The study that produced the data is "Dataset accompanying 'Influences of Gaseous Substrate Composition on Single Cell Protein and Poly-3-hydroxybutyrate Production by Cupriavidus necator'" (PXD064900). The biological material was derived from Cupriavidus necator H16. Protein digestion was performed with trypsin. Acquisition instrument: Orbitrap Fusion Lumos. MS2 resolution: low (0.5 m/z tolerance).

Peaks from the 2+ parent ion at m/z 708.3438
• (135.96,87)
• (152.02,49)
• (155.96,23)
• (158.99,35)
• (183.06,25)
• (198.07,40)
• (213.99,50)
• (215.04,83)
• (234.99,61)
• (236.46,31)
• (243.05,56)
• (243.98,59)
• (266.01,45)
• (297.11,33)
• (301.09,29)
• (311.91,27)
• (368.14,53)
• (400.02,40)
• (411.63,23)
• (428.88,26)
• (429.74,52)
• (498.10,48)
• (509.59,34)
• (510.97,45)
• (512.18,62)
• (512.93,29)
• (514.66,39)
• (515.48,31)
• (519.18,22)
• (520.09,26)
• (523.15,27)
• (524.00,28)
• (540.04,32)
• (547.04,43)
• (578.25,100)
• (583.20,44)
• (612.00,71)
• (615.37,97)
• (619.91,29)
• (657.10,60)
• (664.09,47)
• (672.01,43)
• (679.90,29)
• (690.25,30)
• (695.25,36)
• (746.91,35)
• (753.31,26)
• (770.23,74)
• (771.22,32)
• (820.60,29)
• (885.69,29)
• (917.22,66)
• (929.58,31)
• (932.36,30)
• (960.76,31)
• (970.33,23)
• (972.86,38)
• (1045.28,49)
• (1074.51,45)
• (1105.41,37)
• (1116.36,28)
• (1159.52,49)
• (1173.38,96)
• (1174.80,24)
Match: IEAGQFSSGAGTYK
Est. probability: 90%
Mass error: +0.1 ppm
Backbone bonds with an ion: 4 of 13
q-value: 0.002
Protein: Phosphomannomutase (manB2, Q0K7R0)
Residues the ladder does not order: I1-E2, A3-G4, S7-K14
Labelled peaks: y12 (1173.38) | Imm-Y (135.96) | a2 (215.04) | y8 (770.23) | y9 (917.22) | b2 (243.05) | y10 (1045.28) | y8 M+1 (771.22) | y10 2+ (523.15) | y8-NH3 (753.31)